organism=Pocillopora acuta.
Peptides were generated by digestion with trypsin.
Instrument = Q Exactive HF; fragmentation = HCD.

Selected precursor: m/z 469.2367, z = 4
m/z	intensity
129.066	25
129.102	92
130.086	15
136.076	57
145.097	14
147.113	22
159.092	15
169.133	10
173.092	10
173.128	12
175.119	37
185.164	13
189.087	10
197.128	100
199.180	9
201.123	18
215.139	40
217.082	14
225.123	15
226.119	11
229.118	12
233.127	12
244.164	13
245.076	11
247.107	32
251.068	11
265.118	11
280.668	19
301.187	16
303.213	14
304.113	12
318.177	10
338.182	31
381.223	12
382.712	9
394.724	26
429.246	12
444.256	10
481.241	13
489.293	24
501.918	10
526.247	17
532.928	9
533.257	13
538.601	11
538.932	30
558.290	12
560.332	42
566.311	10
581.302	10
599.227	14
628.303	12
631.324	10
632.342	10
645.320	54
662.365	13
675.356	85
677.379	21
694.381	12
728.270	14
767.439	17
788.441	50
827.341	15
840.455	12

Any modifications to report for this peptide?
None to report.

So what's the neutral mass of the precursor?
1872.918 Da, i.e. (m/z − 1.00728) × 4.

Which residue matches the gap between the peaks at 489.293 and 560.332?
The residue mass of alanine (A) is 71.037, which matches the gap of 71.039.

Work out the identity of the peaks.
y(5)	675.356
y(6)	788.441
y(4)	560.332
a(2)	215.139
y(1)	175.119
y(5)^2+	338.182
y(6)^2+	394.724
y(3)	489.293
y(4)^2+	280.668
b(2)-18	225.123
immonium W	159.092
y(2)	303.213
y(7)^2+	444.256
y(12)^3+	501.918

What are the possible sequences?
EIQDKEDEVLDAWKR
Probability correct: 0.99